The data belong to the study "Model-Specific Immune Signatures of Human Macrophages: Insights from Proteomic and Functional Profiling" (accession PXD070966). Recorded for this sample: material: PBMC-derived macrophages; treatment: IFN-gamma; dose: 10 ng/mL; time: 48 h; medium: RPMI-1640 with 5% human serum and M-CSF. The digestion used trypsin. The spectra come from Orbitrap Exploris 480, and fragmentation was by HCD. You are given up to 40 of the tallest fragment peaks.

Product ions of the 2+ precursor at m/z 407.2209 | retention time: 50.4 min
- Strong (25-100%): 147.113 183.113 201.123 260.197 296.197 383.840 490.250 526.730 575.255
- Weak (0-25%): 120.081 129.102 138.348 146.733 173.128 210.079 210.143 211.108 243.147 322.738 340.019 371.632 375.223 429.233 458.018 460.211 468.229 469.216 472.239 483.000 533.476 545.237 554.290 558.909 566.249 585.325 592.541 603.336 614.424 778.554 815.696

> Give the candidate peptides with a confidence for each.
1) (+42.01)-APLDLDK - 95%

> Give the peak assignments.
y1-H2O = 129.102 | y1 = 147.113 | a2 = 183.113 | b2 = 211.108 | a3 = 296.197 | y3 = 375.223 | y4-H2O = 472.239 | y4 = 490.250 | y5-H2O = 585.325 | y5 = 603.336